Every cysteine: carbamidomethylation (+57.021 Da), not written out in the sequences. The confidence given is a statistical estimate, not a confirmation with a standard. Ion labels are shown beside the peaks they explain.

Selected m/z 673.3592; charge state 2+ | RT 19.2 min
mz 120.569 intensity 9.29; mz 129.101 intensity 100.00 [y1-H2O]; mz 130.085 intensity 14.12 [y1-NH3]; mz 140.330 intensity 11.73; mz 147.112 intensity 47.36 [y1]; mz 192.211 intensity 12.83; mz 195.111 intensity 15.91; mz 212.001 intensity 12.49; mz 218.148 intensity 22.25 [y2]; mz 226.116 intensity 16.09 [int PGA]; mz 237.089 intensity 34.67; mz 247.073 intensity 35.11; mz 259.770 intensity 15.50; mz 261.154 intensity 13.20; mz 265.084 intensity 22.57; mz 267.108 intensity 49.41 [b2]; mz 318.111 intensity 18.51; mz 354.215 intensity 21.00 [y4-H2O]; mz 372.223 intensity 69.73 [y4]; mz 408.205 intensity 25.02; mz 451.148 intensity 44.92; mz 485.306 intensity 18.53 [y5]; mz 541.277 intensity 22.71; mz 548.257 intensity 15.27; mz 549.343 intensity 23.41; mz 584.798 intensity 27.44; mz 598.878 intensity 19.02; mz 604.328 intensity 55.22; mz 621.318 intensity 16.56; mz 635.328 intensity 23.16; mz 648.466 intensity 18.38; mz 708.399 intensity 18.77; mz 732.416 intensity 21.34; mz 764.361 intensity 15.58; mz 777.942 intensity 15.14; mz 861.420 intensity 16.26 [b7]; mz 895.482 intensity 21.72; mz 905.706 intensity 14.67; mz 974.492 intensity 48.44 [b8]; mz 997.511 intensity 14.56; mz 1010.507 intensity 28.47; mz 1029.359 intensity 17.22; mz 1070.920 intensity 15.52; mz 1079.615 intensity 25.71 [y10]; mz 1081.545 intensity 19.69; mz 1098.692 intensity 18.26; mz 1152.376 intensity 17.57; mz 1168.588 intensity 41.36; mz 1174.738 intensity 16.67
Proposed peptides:
* HESKEHILPGAK, 90%
Modified residues: none; Calculated monoisotopic mass: 1344.7150 Da; Share of listed intensity explained: 36%; Bonds covered: 5 of 11; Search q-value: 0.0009; Protein: Phosphoesterase, PA-phosphatase related (Fjoh_4469, A5FBF6); Order not fixed by the main ion series: H1-E2, S3-I7, P9-G10

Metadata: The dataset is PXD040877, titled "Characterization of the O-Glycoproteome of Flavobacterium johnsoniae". The specimen is from Flavobacterium johnsoniae UW101. Recorded for this sample: strain: UW101; material: soluble fraction; extract: SDS-PAGE gel bands, trypsin digest. The proteins had been digested by trypsin. Source instrument: Orbitrap Fusion Lumos.